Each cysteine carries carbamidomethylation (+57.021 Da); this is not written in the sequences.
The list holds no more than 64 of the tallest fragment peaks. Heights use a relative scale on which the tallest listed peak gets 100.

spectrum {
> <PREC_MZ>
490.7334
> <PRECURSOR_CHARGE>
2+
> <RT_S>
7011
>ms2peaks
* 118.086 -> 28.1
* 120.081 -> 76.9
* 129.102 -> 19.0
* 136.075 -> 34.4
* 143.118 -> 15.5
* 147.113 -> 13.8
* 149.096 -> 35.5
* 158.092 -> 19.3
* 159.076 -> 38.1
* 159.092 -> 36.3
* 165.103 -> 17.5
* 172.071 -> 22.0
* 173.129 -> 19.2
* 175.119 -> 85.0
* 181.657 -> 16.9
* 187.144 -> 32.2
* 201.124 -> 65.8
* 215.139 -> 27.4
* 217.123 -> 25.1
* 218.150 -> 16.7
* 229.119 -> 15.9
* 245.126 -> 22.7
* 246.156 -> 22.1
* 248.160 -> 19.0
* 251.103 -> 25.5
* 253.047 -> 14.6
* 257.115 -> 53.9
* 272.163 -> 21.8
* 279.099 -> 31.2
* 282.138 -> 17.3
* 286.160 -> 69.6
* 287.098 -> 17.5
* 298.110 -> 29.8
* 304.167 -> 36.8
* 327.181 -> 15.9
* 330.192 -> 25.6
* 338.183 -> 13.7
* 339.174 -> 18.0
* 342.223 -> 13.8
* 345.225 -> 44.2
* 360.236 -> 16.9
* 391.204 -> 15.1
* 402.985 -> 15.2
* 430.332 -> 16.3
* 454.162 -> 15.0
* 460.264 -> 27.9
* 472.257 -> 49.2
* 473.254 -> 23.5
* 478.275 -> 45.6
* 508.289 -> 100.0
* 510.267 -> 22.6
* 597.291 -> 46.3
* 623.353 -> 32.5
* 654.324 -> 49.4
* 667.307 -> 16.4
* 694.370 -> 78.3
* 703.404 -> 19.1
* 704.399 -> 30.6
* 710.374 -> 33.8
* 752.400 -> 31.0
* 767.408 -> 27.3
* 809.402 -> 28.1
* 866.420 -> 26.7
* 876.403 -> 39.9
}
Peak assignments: 136.08 is imm. Y, 158.09 is y1-NH3, 159.09 is imm. W, 172.07 is b2, 175.12 is y1, 246.16 is y2, 287.10 is b3, 339.17 is y5-NH3++, 345.23 is y3, 508.29 is y4, 694.37 is y5, 809.40 is y6, 866.42 is y7
Putative peptide: NGDWYVAR
Probability: 99%
Calculated monoisotopic mass: 979.4512 Da
Precursor mass error: +1.1 ppm
Explained intensity: 27%
Cleavages seen: 7 of 7
Protein: Probable multifunctional mycocerosic acid synthase membrane-associated Mas (mas, I6Y231)
Location: 1391-1398
Taxon: Mycobacterium tuberculosis

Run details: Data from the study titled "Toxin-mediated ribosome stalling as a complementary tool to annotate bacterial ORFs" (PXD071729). Sample from Mycobacterium tuberculosis H37Rv. Digest: trypsin. Mass spectrometer used: Orbitrap Eclipse.